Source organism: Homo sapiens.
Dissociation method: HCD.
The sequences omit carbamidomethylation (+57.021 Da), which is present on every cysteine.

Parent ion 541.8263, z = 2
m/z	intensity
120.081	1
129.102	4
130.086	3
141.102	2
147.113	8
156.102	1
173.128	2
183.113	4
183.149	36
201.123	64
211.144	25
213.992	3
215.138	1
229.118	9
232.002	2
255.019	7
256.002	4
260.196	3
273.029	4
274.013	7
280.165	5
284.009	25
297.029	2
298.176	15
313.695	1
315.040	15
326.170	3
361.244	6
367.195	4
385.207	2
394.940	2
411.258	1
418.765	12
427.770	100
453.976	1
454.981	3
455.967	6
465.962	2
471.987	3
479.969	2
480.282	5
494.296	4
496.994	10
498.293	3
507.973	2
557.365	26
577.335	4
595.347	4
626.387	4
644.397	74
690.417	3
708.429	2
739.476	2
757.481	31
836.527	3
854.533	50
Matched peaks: 147.113 y1 +K, 260.196 y2 +I, 361.244 y3 +T, 557.365 y5 +PV, 644.397 y6 +S, 757.481 y7 +L, 854.533 y8 +P, 427.770 y8++, 229.118 b2 +DL, 326.170 b3 +P, 129.102 y1-H2O, 130.086 y1-NH3, 626.387 y6-H2O, 313.695 y6-H2O++, 739.476 y7-H2O, 836.527 y8-H2O, 418.765 y8-H2O++, 201.123 a2, 298.176 a3, 183.149 int LP-CO, 211.144 int LP, 215.138 int TI, 385.207 int SPVT, 411.258 int LPLS, 494.296 int PLSPV, 595.347 int PLSPVT
Sequence: DLPLSPVTIK, probability 99%
Protein match: Cadherin-2 (CDH2, P19022)
Protein's organism: Homo sapiens
Stretches of unproven order: D1-L2, P6-V7